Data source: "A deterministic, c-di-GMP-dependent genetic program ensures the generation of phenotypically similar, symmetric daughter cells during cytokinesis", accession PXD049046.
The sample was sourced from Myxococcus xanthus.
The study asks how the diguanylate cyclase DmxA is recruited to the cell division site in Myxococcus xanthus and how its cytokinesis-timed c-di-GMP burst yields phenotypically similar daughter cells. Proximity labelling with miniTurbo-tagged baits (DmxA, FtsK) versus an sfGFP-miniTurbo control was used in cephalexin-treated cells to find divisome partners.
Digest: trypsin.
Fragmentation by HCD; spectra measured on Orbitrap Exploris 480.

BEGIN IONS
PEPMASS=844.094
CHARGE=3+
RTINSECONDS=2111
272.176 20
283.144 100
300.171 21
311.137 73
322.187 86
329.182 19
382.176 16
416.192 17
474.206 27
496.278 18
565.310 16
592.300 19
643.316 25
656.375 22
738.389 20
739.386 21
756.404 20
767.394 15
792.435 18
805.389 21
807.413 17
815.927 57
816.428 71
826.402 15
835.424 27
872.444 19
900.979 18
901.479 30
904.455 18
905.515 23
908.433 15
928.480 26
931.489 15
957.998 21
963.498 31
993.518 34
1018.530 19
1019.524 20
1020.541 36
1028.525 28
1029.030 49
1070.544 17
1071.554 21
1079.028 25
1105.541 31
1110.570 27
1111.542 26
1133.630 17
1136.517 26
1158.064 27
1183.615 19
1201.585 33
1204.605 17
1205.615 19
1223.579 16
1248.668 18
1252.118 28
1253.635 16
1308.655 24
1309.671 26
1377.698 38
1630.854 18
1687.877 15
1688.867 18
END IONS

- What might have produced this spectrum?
  YFYAANLGPGVEDLDLNLKDFR, probability 99%

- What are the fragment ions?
  283.144 a2; 322.187 y2; 311.137 b2; 816.428 y14++ isotope; 815.927 y14++; 1029.030 y19++; 1377.698 y11; 1020.541 y8; 993.518 y18++; 901.479 y16++ isotope; 835.424 y15-H2O++; 474.206 b3; 1110.570 y20++; 905.515 y7; 957.998 y17++; 1688.867 y15 isotope; 900.979 y16++; 1248.668 y10; 792.435 y6; 1630.854 y14; 807.413 y14-NH3++; 1133.630 y9; 382.176 internal FYA; 565.310 y4; 767.394 y13++; 1687.877 y15

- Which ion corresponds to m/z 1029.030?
  m/z 1029.030 corresponds to y19++, i.e. the last 19 residues (AANLGPGVEDLDLNLKDFR), charge 2+.